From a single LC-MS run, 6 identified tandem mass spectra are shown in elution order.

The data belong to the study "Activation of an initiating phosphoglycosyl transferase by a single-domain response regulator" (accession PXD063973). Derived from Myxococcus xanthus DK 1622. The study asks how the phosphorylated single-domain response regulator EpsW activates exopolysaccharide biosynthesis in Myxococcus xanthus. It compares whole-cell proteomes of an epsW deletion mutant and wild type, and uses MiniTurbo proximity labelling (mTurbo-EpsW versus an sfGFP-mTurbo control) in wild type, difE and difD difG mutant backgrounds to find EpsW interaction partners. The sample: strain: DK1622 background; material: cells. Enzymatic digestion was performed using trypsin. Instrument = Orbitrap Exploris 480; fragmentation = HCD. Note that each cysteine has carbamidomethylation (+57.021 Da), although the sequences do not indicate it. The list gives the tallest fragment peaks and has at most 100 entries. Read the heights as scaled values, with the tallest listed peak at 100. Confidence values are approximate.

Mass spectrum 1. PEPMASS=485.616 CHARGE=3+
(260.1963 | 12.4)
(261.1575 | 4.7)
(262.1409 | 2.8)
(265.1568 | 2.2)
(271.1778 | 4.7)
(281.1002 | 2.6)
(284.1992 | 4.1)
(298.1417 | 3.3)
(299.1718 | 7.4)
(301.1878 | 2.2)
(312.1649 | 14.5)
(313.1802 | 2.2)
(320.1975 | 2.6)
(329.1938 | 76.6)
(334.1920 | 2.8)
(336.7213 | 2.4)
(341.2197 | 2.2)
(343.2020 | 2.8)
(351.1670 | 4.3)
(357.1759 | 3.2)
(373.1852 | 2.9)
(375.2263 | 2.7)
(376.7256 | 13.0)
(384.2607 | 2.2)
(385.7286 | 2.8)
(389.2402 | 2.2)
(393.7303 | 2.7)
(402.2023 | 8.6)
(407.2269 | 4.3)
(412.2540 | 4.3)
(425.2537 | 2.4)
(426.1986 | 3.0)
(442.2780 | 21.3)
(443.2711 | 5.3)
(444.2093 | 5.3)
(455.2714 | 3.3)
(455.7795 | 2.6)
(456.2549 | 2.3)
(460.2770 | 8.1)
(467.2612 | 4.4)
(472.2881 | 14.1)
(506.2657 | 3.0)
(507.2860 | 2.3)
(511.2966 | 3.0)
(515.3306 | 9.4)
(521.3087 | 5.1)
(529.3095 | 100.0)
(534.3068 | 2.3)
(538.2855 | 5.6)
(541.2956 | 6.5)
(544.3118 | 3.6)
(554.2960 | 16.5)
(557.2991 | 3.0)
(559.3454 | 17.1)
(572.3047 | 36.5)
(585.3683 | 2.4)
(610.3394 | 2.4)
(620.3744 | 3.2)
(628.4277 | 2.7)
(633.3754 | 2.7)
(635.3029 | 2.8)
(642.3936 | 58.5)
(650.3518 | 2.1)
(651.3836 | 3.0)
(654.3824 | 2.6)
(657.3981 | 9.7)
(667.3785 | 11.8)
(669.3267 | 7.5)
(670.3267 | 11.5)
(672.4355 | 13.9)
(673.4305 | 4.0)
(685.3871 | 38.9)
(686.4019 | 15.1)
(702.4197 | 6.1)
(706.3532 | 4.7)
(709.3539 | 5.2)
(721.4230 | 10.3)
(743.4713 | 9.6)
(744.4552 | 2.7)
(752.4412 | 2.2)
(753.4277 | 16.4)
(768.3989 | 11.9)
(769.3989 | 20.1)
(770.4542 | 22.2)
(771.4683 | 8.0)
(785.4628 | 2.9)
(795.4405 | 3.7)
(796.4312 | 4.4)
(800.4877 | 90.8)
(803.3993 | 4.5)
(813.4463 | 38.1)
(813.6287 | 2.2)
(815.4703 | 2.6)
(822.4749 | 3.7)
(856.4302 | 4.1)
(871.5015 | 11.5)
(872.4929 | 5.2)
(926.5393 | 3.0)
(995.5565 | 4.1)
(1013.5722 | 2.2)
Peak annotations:
ion	m/z
y3	329.1938
y4	442.2780
y5	529.3095
y5++	265.1568
y6	642.3936
y7	770.4542
y7++	385.7286
b6	572.3047
b7	685.3871
b7++	343.2020
b8	813.4463
b8++	407.2269
b9	926.5393
b10	1013.5722
b10++	507.2860
y3-NH3	312.1649
y4-NH3	425.2537
y5-H2O	511.2966
y7-H2O	752.4412
y7-NH3	753.4277
y7-H2O++	376.7256
b5-H2O	467.2612
b6-H2O	554.2960
b7-H2O	667.3785
b7-H2O++	334.1920
b8-H2O	795.4405
b10-H2O	995.5565
a6	544.3118
a7	657.3981
internal-LGAD	357.1759
internal-DSIQ	444.2093
Peptide: KLGADSIQISLPGR [90%]
Chemical formula: C63H111N19O20
Matched intensity: 53%
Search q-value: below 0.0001
Probably co-isolated: AVGAIVAELK, 2+, precursor 485.80. Ions: y2 260.1963, b4 299.1718, y3 389.2402, b5 412.2540, y4 460.2770, y5 559.3454, y7 743.4713, y8 800.4877

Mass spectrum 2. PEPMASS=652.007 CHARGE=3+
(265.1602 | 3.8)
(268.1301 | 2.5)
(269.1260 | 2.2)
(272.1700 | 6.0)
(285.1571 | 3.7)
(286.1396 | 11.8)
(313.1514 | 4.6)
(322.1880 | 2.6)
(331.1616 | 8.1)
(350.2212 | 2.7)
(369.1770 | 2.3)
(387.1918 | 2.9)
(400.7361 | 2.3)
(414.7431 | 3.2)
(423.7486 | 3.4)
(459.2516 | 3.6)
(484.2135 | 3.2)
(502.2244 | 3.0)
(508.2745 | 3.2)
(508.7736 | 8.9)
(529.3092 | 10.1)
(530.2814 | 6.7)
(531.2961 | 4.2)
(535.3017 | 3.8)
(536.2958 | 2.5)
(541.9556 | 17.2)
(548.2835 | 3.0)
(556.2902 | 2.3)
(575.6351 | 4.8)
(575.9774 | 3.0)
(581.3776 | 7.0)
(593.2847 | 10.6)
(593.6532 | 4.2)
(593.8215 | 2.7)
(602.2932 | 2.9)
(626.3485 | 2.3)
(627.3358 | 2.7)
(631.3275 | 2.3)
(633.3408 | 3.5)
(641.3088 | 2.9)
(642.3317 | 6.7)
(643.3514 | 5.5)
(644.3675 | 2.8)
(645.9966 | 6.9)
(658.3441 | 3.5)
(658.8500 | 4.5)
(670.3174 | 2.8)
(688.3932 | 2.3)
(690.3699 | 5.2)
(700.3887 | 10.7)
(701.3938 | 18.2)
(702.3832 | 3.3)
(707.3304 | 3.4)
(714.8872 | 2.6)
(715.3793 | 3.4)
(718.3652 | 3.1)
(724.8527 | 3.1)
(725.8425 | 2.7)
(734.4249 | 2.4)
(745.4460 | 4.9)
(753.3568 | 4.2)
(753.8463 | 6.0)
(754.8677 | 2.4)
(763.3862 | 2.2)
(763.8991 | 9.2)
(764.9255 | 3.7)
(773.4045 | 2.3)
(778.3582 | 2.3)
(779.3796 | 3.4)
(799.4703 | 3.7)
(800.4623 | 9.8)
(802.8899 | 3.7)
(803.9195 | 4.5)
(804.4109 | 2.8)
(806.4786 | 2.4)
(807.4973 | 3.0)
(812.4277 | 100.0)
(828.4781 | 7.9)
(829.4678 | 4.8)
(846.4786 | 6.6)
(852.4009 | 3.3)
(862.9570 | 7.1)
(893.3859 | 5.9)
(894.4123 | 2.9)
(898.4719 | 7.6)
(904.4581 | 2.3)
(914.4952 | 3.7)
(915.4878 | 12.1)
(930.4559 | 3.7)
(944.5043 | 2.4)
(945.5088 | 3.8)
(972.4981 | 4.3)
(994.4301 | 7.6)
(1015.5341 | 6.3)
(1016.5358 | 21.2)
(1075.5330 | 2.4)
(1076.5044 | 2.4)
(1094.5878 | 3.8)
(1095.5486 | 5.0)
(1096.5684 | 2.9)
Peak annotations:
ion	m/z
y5	529.3092
y5++	265.1602
y6	658.3441
y10	1094.5878
y12++	690.3699
y13++	763.8991
y14++	812.4277
y15++	862.9570
y15+++	575.6351
y16++	898.4719
b4	331.1616
y14-NH3++	803.9195
b4-H2O	313.1514
p-H2O+++	645.9966
Peptide: GTATPFERPPELEPSLGR [90%]
Chemical formula: C86H136N24O28
Matched intensity: 31%
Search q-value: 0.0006
Probably co-isolated: DGITDVGLAHFR, 2+, precursor 650.84. Ions: b3 286.1396, y2 322.1880, y4 530.2814, y6 700.3887, y9 1015.5341

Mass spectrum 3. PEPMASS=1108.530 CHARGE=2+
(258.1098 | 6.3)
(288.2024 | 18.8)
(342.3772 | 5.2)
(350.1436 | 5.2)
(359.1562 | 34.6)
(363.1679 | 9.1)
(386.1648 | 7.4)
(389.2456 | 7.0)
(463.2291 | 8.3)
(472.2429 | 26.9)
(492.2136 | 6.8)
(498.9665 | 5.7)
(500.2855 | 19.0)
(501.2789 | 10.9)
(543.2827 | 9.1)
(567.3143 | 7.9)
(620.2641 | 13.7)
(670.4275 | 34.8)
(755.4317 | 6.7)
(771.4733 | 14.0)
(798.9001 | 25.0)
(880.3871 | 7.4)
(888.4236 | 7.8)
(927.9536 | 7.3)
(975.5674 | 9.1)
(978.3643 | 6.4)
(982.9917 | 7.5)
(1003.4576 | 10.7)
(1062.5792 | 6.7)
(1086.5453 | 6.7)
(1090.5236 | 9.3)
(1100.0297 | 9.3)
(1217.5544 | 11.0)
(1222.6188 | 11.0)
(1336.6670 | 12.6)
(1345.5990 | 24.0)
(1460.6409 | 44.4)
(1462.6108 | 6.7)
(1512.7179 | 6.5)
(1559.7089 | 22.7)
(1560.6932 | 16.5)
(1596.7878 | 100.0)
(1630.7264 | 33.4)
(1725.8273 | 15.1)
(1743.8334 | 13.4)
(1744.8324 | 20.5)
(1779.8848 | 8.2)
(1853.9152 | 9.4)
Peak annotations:
ion	m/z
y2	288.2024
y3	389.2456
y6	670.4275
y7	771.4733
y9	975.5674
y10	1062.5792
y11	1222.6188
y12	1336.6670
y14	1596.7878
y14++	798.9001
y15	1725.8273
y17	1853.9152
b3	363.1679
b6	620.2641
b8	880.3871
p-NH3++	1100.0297
internal-GAE	258.1098
internal-QGAE	386.1648
Peptide: YAQGAEPYNCSGFTPALTIR [99%]
Chemical formula: C98H146N26O31S
Matched intensity: 44%
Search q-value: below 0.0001

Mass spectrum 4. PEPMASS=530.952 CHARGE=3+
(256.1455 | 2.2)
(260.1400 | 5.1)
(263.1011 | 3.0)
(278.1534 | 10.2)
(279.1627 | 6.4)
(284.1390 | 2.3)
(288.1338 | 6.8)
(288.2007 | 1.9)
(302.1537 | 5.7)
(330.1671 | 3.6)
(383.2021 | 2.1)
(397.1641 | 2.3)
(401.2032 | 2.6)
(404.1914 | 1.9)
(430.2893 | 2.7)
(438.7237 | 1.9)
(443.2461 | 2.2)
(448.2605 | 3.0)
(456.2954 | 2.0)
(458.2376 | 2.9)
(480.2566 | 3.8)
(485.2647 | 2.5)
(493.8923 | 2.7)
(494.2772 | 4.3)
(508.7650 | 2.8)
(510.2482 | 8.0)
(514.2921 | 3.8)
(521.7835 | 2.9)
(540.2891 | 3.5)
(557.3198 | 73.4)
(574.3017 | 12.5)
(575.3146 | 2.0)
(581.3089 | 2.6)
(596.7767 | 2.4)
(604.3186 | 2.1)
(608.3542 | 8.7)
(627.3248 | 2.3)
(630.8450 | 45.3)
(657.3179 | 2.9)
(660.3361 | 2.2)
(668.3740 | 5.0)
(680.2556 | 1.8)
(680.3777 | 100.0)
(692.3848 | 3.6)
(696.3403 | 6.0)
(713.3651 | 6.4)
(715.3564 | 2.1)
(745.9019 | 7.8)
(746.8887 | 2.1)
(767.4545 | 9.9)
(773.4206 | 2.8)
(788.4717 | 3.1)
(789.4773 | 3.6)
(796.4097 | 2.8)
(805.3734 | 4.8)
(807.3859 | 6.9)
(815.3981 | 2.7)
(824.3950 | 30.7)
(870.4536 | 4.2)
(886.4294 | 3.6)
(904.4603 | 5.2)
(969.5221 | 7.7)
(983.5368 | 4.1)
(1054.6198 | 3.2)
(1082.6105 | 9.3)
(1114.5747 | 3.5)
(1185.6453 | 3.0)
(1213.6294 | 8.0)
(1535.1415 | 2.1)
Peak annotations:
ion	m/z
y4	557.3198
y4++	279.1627
y6	767.4545
y7++	448.2605
b4	494.2772
b5	581.3089
b6	696.3403
b7	824.3950
y3-NH3	443.2461
y4-NH3	540.2891
b7-NH3++	404.1914
b9-H2O++	508.7650
Peptide: KAFFSDQPIPWVR [90%]
Chemical formula: C77H111N19O18
Matched intensity: 28%
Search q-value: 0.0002

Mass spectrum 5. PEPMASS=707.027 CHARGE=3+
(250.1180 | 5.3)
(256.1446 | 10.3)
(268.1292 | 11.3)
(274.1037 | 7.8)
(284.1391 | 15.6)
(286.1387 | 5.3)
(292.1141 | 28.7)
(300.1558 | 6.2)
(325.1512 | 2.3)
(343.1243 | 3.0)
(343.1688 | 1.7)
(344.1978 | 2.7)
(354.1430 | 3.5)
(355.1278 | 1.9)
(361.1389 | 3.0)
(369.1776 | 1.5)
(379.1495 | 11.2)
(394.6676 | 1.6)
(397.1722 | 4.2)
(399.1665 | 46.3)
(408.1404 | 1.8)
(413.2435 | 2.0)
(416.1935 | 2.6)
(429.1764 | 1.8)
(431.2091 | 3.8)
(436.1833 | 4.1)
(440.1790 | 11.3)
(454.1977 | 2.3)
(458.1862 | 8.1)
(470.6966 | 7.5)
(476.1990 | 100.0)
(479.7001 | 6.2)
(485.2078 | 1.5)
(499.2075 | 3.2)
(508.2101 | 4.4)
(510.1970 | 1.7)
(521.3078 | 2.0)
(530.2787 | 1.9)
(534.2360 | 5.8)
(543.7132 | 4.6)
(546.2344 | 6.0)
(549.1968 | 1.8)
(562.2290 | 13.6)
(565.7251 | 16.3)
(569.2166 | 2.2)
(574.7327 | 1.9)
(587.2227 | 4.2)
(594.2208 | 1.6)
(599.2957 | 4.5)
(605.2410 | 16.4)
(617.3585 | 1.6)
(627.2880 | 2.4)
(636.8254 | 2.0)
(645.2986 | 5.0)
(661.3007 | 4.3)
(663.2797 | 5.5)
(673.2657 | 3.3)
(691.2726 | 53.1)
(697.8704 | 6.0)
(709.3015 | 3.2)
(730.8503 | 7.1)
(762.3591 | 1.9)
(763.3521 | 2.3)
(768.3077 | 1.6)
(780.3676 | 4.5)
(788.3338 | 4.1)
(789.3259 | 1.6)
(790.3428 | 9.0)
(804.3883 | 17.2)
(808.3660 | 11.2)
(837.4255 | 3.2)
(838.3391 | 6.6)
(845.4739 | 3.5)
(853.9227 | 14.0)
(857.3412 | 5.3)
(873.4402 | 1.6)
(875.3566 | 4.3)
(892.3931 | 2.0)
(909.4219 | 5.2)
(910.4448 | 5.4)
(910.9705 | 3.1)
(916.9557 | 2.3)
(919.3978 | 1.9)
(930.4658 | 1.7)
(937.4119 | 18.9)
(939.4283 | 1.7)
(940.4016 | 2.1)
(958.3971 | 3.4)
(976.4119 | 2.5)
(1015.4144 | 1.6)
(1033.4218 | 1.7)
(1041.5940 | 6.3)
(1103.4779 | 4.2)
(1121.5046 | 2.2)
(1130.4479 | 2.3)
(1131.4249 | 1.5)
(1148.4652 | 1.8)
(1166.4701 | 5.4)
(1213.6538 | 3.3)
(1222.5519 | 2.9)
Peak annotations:
ion	m/z
y8	930.4658
y11++	636.8254
y13++	730.8503
y14++	804.3883
y15++	853.9227
b3	300.1558
b4	413.2435
y3-H2O	343.1688
y10-H2O++	599.2957
Peptide: ADLLVFGMGERPIMEVADR [90%]
Chemical formula: C92H151N25O28S2
Matched intensity: 8%
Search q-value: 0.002

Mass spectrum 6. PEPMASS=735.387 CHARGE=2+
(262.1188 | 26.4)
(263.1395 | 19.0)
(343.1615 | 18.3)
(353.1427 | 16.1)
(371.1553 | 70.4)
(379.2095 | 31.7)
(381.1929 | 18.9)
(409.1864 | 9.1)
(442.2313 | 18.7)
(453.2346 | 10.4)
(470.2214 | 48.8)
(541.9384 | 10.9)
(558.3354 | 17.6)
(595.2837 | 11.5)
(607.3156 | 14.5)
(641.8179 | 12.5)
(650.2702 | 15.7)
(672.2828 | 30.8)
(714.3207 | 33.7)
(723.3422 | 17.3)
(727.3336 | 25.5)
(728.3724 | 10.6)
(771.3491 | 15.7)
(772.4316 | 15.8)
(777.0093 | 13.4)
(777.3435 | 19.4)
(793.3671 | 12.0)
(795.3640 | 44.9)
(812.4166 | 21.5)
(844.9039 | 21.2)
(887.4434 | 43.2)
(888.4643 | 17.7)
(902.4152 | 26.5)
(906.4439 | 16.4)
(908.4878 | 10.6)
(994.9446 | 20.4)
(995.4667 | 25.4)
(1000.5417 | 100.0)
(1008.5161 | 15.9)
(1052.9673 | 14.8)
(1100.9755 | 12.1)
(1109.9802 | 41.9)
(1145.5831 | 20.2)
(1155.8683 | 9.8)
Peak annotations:
ion	m/z
y5	558.3354
y7	772.4316
y9	1000.5417
b4	371.1553
b5	470.2214
b4-H2O	353.1427
a4	343.1615
a5	442.2313
Peptide: [-17.0265]-QSTAVLDDVAQALR [90%]
Chemical formula: C62H104N18O23
Matched intensity: 30%
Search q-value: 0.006
Probably co-isolated: GFGFIAQDDGGADVFCHHTAIQTDGFR, 4+, precursor 735.58. Ions: b3 262.1188, y3 379.2095, b4 409.1864, y5 595.2837, y6 723.3422, y9 1008.5161